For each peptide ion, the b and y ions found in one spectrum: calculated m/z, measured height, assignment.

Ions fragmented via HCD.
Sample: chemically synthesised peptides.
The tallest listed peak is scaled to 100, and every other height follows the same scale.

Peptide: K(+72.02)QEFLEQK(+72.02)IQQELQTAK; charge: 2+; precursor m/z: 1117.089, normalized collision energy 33
147.113[30] "y1"
218.150[93] "y2"
319.198[29] "y3"
329.182[100] "b2"
447.256[17] "y4"
458.225[82] "b3"
560.340[32] "y5"
605.293[21] "b4"
689.383[21] "y6"
718.377[10] "b5"
817.441[15] "y7"
847.420[7] "b6"
945.500[26] "y8"
1058.584[24] "y9"
1175.594[6] "b8"
1258.700[13] "y10"
1386.759[12] "y11"

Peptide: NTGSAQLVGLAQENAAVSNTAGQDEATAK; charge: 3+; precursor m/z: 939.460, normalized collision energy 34
147.113[48] "y1"
216.098[52] "b2"
218.150[41] "y2"
319.198[26] "y3"
390.235[26] "y4"
519.277[44] "y5"
559.247[28] "b6"
634.304[25] "y6"
672.331[23] "b7"
819.384[94] "y8"
890.421[77] "y9"
941.505[24] "b10"
1105.512[41] "y11"
1192.544[100] "y12"
1291.612[48] "y13"
1362.650[28] "y14"

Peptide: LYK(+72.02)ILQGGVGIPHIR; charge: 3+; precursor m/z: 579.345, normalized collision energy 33
175.119[14] "y1"
213.135[3] "y3++"
261.661[22] "y4++"
277.155[4] "b2"
288.203[6] "y2"
318.203[1] "y5++"
346.714[2] "y6++"
352.223[1] "b5++"
416.252[2] "b6++"
425.262[9] "y3"
444.763[5] "b7++"
473.274[1] "b8++"
477.271[41] "b3"
517.299[4] "y10++"
522.315[100] "y4"
573.841[2] "y11++"
590.355[15] "b4"
635.399[6] "y5"
692.420[46] "y6"
703.439[5] "b5"
730.441[1] "y13++"
791.489[7] "y7"
831.497[1] "b6"
848.510[9] "y8"
888.519[1] "b7"
905.532[35] "y9"
945.540[6] "b8"
1033.590[10] "y10"
1101.630[2] "b10"
1146.674[9] "y11"
1259.758[2] "y12"

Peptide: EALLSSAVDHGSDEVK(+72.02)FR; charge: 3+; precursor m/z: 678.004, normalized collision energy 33
175.119[9] "y1"
201.087[33] "b2"
314.171[14] "b3"
322.187[5] "y2"
427.255[1] "b4"
522.303[7] "y3"
573.781[28] "y9++"
621.372[6] "y4"
631.294[18] "y10++"
680.828[12] "y11++"
716.347[12] "y12++"
750.414[11] "y5"
759.863[34] "y13++"
803.379[100] "y14++"
859.921[39] "y15++"
865.441[5] "y6"
886.452[1] "b9"
916.463[13] "y16++"
951.981[2] "y17++"
952.473[14] "y7"
1009.495[46] "y8"
1146.554[19] "y9"
1261.581[23] "y10"
1360.649[4] "y11"
1431.686[2] "y12"
1605.750[1] "y14"

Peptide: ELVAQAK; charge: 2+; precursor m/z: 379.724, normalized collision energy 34
147.113[9] "y1"
209.126[2] "y4++"
218.150[3] "y2"
243.134[24] "b2"
342.202[3] "b3"
413.239[2] "b4"
417.246[30] "y4"
516.314[100] "y5"

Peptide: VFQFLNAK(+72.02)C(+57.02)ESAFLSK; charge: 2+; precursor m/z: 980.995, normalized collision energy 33
147.113[13] "y1"
234.145[52] "y2"
247.144[47] "b2"
347.229[30] "y3"
375.203[100] "b3"
494.297[30] "y4"
522.271[27] "b4"
565.334[19] "y5"
635.355[7] "b5"
652.366[31] "y6"
781.409[17] "y7"
820.435[7] "b7"

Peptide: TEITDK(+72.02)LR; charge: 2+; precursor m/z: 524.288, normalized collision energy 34
175.119[22] "y1"
231.098[71] "b2"
288.203[11] "y2"
344.182[2] "b3"
352.701[3] "y5++"
409.243[1] "y6++"
488.319[25] "y3"
603.346[25] "y4"
704.394[100] "y5"
817.478[97] "y6"
946.520[6] "y7"

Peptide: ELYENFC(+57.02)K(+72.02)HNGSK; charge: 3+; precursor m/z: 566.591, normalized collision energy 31
147.113[100] "y1"
234.145[16] "y2"
243.134[50] "b2"
271.638[10] "y5++"
291.166[54] "y3"
405.209[71] "y4"
542.268[92] "y5"
578.753[13] "b8++"
646.788[2] "y10++"
704.304[6] "b10++"
742.384[58] "y6"
796.351[1] "b6"

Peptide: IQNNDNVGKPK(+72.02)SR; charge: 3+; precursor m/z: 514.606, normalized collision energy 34
175.119[6] "y1"
242.150[10] "b2"
262.151[5] "y2"
280.164[6] "y4++"
372.722[6] "y6++"
422.256[3] "y7++"
462.267[3] "y3"
479.277[6] "y8++"
536.791[6] "y9++"
559.320[100] "y4"
593.812[5] "y10++"
650.834[25] "y11++"
687.415[6] "y5"
714.863[5] "y12++"
744.436[49] "y6"
843.505[10] "y7"
957.548[9] "y8"
1072.575[5] "y9"
1186.617[3] "y10"

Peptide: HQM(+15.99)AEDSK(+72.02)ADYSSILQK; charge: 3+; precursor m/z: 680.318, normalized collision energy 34
147.113[55] "y1"
266.125[43] "b2"
275.171[38] "y2"
388.255[70] "y3"
413.160[12] "b3"
484.197[21] "b4"
501.340[14] "y4"
508.211[11] "b8++"
588.372[44] "y5"
613.240[30] "b5"
675.404[95] "y6"
728.267[68] "b6"
838.467[52] "y7"
953.494[88] "y8"
1015.415[25] "b8"
1024.531[100] "y9"
1201.479[40] "b10"

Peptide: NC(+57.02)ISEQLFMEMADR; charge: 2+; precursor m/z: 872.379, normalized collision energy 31
175.119[45] "y1"
275.081[100] "b2"
290.146[6] "y2"
361.183[15] "y3"
388.165[29] "b3"
475.197[5] "b4"
492.223[22] "y4"
570.762[1] "y9++"
604.240[5] "b5"
621.266[17] "y5"
732.298[1] "b6"
752.307[21] "y6"
815.357[1] "y13++"
899.375[33] "y7"
1012.459[24] "y8"
1123.491[7] "b9"
1140.518[17] "y9"
1252.534[2] "b10"
1269.560[9] "y10"
1356.592[65] "y11"
1469.676[21] "y12"

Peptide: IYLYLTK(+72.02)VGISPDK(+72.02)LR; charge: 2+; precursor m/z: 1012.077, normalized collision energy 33
175.119[18] "y1"
277.155[78] "b2"
288.203[5] "y2"
390.239[29] "b3"
488.319[37] "y3"
553.302[8] "b4"
603.346[3] "y4"
666.386[2] "b5"
700.399[23] "y5"
787.431[39] "y6"
900.515[13] "y7"
957.536[100] "y8"
967.550[1] "b7"
1056.605[56] "y9"
1256.721[25] "y10"
1357.769[42] "y11"
1470.853[20] "y12"
1633.916[10] "y13"
1747.000[2] "y14"

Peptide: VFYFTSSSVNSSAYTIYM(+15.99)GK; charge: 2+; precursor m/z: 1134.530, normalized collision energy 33
147.113[13] "y1"
204.134[17] "y2"
247.144[100] "b2"
351.170[46] "y3"
410.207[29] "b3"
514.233[63] "y4"
627.317[18] "y5"
728.365[16] "y6"
891.428[13] "y7"
1049.497[12] "y9"

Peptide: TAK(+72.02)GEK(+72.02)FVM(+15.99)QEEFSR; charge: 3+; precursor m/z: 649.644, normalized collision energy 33
173.092[17] "b2"
175.119[38] "y1"
262.151[22] "y2"
373.208[32] "b3"
380.198[17] "b6++"
409.219[44] "y3"
430.230[9] "b4"
453.732[5] "b7++"
471.703[17] "y7++"
521.237[5] "y8++"
538.262[55] "y4"
559.272[23] "b5"
640.813[3] "b10++"
667.305[73] "y5"
759.388[51] "b6"
795.363[100] "y6"
906.457[37] "b7"
942.399[88] "y7"
1005.525[9] "b8"
1041.467[23] "y8"
1188.535[10] "y9"